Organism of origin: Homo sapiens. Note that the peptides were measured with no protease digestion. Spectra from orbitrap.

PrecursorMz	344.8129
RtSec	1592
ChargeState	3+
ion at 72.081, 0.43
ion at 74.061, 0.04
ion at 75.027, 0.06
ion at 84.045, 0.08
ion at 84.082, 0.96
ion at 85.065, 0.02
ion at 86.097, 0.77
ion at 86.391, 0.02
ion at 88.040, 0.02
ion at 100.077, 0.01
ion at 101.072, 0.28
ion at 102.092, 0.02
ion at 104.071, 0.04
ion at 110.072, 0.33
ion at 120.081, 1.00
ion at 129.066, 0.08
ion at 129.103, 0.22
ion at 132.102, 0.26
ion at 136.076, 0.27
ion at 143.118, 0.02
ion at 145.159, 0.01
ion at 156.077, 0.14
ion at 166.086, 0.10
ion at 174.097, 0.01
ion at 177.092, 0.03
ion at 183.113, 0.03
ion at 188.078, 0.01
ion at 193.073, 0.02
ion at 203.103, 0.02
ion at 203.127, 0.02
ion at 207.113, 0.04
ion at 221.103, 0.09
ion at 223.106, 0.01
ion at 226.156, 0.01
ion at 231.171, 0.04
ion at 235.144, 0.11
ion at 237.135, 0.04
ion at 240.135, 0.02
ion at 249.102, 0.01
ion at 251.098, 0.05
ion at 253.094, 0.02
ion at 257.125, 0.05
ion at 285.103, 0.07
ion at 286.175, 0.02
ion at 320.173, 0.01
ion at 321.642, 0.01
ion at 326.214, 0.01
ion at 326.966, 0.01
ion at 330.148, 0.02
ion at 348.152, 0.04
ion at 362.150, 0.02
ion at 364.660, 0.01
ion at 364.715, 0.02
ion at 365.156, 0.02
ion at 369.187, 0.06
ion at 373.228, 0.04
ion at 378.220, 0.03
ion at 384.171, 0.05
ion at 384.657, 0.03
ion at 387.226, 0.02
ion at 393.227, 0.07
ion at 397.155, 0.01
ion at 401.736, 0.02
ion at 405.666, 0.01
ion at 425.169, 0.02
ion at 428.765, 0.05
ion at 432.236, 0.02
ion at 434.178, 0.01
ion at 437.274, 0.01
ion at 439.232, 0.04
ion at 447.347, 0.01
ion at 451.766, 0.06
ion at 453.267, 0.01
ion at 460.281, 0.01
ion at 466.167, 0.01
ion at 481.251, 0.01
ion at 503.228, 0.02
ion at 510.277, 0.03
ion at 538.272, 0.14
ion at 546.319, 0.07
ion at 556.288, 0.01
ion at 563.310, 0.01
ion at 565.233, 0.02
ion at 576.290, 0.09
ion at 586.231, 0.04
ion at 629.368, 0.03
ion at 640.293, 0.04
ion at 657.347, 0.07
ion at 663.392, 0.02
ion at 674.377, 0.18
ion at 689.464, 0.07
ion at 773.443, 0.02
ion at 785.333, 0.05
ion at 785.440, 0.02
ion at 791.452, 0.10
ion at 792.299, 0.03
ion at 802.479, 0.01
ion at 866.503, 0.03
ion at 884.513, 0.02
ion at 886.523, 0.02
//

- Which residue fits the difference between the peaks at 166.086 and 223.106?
  A gap of 57.020 fits glycine (G), residue mass 57.021.

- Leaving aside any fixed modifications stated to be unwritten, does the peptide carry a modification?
  Yes, the peptide carries oxidation on M1.

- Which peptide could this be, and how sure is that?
  1. M(ox)HVSDHSGF | 0.95

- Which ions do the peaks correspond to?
  immonium V at 72.081 | immonium D at 88.040 | immonium H at 110.072 | immonium F at 120.081 | y1 at 166.086 | b2-CH4SO at 221.103 | y2 at 223.106 | b2 at 285.103 | b3-CH4SO at 320.173 | b6(2+) at 362.150 | b3 at 384.171 | b7(2+) at 405.666 | b8-H2O(2+) at 425.169 | b8(2+) at 434.178 | b5 at 586.231

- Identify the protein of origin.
  Protein prenyltransferase alpha subunit repeat-containing protein 1 (PTAR1, Q7Z6K3), residues 229 to 237.

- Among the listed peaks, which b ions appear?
  b2, b3, b5, b6, b7 and b8.

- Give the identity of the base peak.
  m/z 120.081 is due to immonium F, that is, the immonium ion of phenylalanine.